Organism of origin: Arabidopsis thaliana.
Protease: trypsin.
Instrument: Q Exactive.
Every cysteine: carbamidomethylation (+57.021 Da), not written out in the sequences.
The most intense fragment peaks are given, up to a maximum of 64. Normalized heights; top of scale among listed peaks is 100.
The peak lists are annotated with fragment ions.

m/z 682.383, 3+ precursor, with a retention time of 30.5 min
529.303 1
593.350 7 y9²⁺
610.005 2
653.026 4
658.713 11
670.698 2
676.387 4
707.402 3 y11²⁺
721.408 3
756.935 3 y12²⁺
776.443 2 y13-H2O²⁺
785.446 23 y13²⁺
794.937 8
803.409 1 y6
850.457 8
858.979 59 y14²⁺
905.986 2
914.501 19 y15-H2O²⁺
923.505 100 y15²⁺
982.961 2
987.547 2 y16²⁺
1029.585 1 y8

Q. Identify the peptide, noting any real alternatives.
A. AKEFGVIDRILWRGQEK
Confidence in the match: 0.99

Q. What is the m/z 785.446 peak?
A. The peak at m/z 785.446 is y13²⁺: the last 13 residues (GVIDRILWRGQEK), charge 2+.